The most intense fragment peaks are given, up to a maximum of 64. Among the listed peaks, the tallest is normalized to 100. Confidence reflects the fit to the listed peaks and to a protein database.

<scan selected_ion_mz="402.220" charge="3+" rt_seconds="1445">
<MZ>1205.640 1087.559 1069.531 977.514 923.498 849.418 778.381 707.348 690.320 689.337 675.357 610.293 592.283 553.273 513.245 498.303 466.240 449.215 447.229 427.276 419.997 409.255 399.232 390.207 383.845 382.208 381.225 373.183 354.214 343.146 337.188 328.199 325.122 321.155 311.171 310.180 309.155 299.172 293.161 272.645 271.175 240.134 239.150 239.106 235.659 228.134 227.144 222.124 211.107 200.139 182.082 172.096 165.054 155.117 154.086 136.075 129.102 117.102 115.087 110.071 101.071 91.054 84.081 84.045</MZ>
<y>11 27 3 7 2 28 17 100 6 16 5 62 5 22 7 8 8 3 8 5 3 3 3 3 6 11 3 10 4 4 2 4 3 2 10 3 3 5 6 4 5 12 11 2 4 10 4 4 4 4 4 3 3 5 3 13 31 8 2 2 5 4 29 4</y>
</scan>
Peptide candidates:
* VQKAAPGSQRY | 0.99
Theoretical neutral mass: 1203.6360 Da | Share of listed intensity explained: 66% | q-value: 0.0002 | Protein: Dolichyl-diphosphooligosaccharide--protein glycosyltransferase 48 kDa subunit (DDOST, P39656) | Protein positions: 273-283 | Protein's organism: Homo sapiens
Explained peaks: 707.348 = y6, 610.293 = y5, 84.081 = imm(K-NH3), 849.418 = y8, 1087.559 = y10-H2O, 553.273 = y4, 778.381 = y7, 689.337 = y6-H2O, 136.075 = imm(Y), 240.134 = int AAP, 228.134 = b2, 498.303 = b5, 466.240 = y3, 977.514 = y9, 690.320 = y6-NH3, 101.071 = imm(Q), 271.175 = int KAA, 592.283 = y5-H2O, 211.107 = b2-NH3, 84.045 = imm(Q-NH3), 182.082 = y1, 328.199 = int QKA, 200.139 = a2, 449.215 = y3-NH3, 409.255 = b4-H2O, 399.232 = int QKAA, 321.155 = y2-NH3

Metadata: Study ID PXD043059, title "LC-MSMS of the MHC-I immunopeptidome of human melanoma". The sample comes from Homo sapiens. Sample conditions: extract: MHC class I immunoprecipitated peptides. Measurement was carried out with no protease digestion. The instrument in this experiment was orbitrap.